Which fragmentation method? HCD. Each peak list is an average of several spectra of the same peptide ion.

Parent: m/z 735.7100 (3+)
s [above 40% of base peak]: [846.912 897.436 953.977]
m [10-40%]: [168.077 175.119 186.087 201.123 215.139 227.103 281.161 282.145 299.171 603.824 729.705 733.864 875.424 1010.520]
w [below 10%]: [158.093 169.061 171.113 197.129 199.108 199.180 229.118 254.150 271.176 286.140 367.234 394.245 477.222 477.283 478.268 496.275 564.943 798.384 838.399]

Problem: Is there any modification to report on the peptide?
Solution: None to report.

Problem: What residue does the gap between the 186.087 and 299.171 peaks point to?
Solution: The separation is 113.084, consistent with leucine or isoleucine (L/I) at residue mass 113.084.

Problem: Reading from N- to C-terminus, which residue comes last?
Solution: Arginine, written R.

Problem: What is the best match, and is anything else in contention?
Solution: QGIITPEMEFIAIRENMGR (99%)

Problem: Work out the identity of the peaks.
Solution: 158.093 = a2, 168.077 = b2-H2O, 169.061 = b2-NH3, 171.113 = int. GI, 175.119 = y1, 186.087 = b2, 197.129 = int. IT-H2O, 199.108 = int. TP, 215.139 = int. IT, 227.103 = int. PE, 271.176 = a3, 281.161 = b3-H2O, 282.145 = b3-NH3, 299.171 = b3, 394.245 = b4-H2O, 477.222 = y4, 496.275 = b5-NH3, 603.824 = y10++, 729.705 = precursor-H2O+++, 733.864 = y12++, 798.384 = y13++, 838.399 = y14-NH3++, 846.912 = y14++, 897.436 = y15++, 953.977 = y16++, 1010.520 = y17++

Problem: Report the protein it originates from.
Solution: Phosphomethylpyrimidine synthase (thiC, P30136), residues 155 to 173.

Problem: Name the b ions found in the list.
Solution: b2 and b3.

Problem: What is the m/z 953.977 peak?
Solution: What appears at m/z 953.977 is y16++, namely the last 16 residues (ITPEMEFIAIRENMGR), charge 2+.